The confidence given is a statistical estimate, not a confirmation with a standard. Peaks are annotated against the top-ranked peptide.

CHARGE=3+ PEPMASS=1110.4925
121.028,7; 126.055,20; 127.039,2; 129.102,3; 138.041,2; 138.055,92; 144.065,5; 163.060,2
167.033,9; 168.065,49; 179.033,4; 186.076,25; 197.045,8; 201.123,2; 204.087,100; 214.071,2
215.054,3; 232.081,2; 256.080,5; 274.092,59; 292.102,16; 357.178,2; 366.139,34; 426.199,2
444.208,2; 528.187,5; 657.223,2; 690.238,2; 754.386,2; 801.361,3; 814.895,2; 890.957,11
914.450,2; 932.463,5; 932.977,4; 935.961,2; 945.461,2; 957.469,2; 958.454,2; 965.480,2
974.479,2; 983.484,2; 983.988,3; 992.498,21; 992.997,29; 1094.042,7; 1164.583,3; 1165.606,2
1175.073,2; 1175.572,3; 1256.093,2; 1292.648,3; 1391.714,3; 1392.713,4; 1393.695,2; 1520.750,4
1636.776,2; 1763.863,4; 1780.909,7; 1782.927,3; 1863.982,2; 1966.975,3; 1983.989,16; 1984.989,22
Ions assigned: 754.39 y6, 357.18 b3 +DLQ, 444.21 b4 +S, 801.36 b7 +LED, 914.45 b8 +I, 1164.58 b10 +LH, 1292.65 b11 +Q, 1391.71 b12 +V, 1520.75 b13 +E, 129.10 y1-H2O, 426.20 b4-H2O, 201.12 a2, 138.06 HexNAc fragment, 144.07 HexNAc fragment, 168.07 HexNAc-2H2O, 186.08 HexNAc-H2O, 204.09 HexNAc, 274.09 NeuAc-H2O, 292.10 NeuAc, 366.14 HexHexNAc, 528.19 Hex2HexNAc, 657.22 HexHexNAcNeuAc, 890.96 Y0++, 992.50 Y1++, 1094.04 Y2++, 1175.07 Y3++, 1256.09 Y4++, 1780.91 Y0, 1983.99 Y1, 993.00 Y1++ 13C, 1175.57 Y3++ 13C, 1392.71 b12 13C, 1984.99 Y1 13C
Rank 1: DLQSLEDILHQVEN[Glycan:HexNAc3Hex4NeuAc1]K (good)
Modified residues: an N-glycan of composition HexNAc3Hex4NeuAc1 on N14
Monoisotopic mass: 3328.4451 Da
Intensity explained: 83%
Source protein: Fibrinogen gamma chain (FGG, P02679)
Residues: 65-79
Observed mass: 3328.456 Da
Order not fixed by the main ion series: D1-Q3, L5-D7, N14-K15

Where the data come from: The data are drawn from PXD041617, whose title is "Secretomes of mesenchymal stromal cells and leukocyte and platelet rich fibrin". The material is from Homo sapiens. Enzyme: trypsin. Spectra from LTQ Orbitrap Elite, fragmentation method HCD.